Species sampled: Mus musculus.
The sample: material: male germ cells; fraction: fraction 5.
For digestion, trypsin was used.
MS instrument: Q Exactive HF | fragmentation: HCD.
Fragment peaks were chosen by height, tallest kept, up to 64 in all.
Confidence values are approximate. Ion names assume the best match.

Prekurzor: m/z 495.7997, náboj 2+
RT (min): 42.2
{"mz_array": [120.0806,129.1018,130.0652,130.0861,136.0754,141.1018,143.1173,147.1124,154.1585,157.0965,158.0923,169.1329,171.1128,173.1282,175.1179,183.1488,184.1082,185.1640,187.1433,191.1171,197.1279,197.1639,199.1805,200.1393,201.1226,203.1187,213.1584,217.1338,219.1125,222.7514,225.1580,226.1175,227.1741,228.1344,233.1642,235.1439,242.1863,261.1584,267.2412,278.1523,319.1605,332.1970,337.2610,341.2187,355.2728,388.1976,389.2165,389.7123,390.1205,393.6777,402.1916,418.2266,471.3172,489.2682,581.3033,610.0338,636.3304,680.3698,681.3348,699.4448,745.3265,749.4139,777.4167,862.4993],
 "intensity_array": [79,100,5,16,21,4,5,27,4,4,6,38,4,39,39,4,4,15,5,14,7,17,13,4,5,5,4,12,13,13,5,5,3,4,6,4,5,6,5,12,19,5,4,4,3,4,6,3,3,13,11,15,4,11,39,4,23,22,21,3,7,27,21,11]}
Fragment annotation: 147.1124 y1 | 319.1605 y3 | 418.2266 y4 | 489.2682 y5 | 636.3304 y6 | 749.4139 y7 | 862.4993 y8 | 242.1863 b2 | 355.2728 b3 | 129.1018 y1-H2O | 130.0861 y1-NH3 | 225.1580 b2-NH3 | 337.2610 b3-H2O | 228.1344 internal AVG | 332.1970 internal IFA | 120.0806 imm F
Best candidate: KLIFAVGDK 99%
Mods: none
Elemental formula: C47H79N11O12
Precursor error: -6.2 ppm
Matched intensity: 41%
Bonds covered: 7 of 8
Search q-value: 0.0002
Neutral mass: 989.585 Da
Stretches of unproven order: G7-D8